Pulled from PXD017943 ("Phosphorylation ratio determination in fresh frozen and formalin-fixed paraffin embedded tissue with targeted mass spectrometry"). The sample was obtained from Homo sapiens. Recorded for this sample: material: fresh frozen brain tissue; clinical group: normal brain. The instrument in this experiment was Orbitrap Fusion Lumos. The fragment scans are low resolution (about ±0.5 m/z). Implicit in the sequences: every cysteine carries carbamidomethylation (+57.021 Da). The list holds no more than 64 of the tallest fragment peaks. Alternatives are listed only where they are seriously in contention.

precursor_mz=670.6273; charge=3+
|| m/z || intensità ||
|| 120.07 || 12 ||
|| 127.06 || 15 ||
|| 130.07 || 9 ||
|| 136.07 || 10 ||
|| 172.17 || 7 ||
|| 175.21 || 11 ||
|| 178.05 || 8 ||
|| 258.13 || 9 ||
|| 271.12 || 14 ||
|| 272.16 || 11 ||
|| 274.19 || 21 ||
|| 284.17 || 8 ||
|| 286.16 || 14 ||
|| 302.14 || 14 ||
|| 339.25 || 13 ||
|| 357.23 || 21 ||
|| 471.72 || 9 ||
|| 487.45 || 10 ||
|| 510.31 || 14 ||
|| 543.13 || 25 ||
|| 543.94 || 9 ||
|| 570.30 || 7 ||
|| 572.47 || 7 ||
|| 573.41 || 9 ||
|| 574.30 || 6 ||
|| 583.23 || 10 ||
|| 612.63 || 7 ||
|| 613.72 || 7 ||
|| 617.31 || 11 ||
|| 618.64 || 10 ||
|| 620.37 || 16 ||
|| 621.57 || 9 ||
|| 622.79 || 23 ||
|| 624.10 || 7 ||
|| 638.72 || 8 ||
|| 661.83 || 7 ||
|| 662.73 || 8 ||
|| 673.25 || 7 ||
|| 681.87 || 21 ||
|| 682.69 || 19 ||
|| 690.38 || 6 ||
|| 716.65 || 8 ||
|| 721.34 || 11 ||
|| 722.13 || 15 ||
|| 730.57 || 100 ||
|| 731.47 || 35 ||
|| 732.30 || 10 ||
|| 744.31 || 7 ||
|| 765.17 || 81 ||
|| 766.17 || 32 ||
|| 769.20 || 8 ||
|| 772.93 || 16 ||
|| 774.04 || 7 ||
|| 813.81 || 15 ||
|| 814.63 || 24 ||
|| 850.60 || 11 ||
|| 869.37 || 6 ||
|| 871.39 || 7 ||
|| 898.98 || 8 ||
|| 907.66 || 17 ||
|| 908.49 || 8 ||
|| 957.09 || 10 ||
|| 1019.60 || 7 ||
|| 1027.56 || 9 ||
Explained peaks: 765.17 [y12++] | 543.13 [y13+++] | 622.79 [y9++] | 722.13 [y11++] | 813.81 [y13++] | 271.12 [b3] | 120.07 [imm. F] | 175.21 [y1] | 136.07 [imm. Y] | 898.98 [y15++] | 613.72 [y9-H2O++] | 572.47 [y4]
Match: VNGLPSPTHS[+79.9663]AHCSFYR
How sure: 65%
Competing matches: VNGLPSPT[+79.9663]HSAHCSFYR, 15%; VNGLPS[+79.9663]PTHSAHCSFYR, 15%
Localization is not certain.
Protein match: Serine/threonine-protein kinase DCLK1 (DCLK1, O15075); Residues: 27-43; Protein's organism: Homo sapiens